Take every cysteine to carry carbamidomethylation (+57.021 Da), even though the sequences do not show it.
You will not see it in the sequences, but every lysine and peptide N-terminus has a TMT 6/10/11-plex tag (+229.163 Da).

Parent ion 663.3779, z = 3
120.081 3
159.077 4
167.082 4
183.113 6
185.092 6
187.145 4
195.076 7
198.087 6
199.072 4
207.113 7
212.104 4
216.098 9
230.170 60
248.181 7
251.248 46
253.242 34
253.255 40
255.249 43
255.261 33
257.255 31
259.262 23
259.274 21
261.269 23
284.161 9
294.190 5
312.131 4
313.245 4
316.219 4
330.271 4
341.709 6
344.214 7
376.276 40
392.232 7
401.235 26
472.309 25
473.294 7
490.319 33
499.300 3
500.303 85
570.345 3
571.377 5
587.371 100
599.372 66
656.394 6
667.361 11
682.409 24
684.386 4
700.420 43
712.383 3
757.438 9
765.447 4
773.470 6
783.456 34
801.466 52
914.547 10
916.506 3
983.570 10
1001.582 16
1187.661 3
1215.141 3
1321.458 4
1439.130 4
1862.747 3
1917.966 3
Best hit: NGVVTTISANTNPNK
Conf.: 0.99
Modifications: only the fixed ones
Matched intensity: 62%
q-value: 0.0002
Protein: Hemicentin (MGAL_10B047027, A0A8B6FU41)
Protein positions: 1382-1396
Observed mass: 1987.112 Da
Stretches of unproven order: N10-N12
Annotated peaks: 376.276: y1, 490.319: y2, 587.371: y3, 294.190: y3^2, 916.506: y6, 1187.661: y9, 344.214: b1, 401.235: b2, 500.303: b3, 599.372: b4, 700.420: b5, 801.466: b6, 914.547: b7, 1001.582: b8, 473.294: y2-17, 570.345: y3-17, 684.386: y4-17, 682.409: b5-18, 783.456: b6-18, 983.570: b8-18, 316.219: a1, 472.309: a3, 571.377: a4, 773.470: a6, 159.077: int. SA, 198.087: int. NT-18, 212.104: int. NP, 216.098: int. NT, 230.170: cleaved tag

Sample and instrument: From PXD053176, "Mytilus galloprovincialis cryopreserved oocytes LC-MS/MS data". The specimen is from Mytilus galloprovincialis. The digestion used trypsin. Spectrometer: LTQ Orbitrap Elite.